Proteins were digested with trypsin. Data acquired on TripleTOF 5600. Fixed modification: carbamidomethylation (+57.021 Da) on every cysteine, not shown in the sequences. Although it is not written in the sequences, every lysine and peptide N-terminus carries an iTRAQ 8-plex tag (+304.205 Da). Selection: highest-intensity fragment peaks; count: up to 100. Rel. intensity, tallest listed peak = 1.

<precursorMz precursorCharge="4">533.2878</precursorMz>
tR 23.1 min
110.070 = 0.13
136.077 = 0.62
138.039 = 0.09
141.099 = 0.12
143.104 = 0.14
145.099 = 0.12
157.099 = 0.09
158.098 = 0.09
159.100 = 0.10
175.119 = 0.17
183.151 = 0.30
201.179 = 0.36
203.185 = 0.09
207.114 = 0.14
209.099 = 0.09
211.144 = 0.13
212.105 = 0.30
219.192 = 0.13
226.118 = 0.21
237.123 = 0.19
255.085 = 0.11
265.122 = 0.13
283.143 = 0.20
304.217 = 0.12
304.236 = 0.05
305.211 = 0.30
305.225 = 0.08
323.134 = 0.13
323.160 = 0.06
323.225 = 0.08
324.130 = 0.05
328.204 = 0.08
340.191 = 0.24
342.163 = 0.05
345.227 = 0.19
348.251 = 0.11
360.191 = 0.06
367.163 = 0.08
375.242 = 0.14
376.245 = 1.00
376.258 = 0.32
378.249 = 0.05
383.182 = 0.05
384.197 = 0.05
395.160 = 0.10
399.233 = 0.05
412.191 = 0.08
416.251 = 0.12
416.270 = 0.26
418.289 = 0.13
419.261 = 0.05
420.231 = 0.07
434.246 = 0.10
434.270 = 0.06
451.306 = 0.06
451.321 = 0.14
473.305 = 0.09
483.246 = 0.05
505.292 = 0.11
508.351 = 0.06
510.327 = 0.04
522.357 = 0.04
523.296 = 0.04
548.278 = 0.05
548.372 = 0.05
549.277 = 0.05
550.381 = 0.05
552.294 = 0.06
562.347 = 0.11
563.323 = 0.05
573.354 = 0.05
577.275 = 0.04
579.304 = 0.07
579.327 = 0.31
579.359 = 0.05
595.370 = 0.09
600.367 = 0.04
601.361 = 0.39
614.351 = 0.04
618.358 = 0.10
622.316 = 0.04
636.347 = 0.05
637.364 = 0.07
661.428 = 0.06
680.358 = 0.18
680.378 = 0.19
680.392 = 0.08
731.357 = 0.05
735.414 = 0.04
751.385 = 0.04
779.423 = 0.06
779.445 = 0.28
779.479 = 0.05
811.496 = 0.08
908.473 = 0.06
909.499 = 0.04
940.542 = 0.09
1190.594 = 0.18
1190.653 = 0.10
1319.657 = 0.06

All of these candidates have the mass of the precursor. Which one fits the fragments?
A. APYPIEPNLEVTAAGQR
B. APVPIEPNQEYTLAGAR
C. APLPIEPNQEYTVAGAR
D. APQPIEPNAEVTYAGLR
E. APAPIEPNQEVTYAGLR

Candidate D: APQPIEPNAEVTYAGLR. Series b and y, matched ions: 5 for A, 5 for B, 3 for C, 14 for D and 9 for E.

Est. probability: 0.99
Ion assignments: 136.077 (immonium Y) | 175.119 (y1) | 283.143 (int. PNA) | 305.211 (cleaved tag) | 328.204 (y3-NH3) | 340.191 (int. PIE) | 345.227 (y3) | 348.251 (a1) | 376.245 (b1) | 399.233 (y4-NH3) | 416.270 (y4) | 473.305 (b2) | 573.354 (a3) | 579.327 (y5) | 601.361 (b3) | 622.316 (int. PIEPNA) | 680.378 (y6) | 680.392 (b4-H2O) | 779.445 (y7) | 811.496 (b5) | 908.473 (y8) | 940.542 (b6) | 1190.594 (y11) | 1319.657 (y12)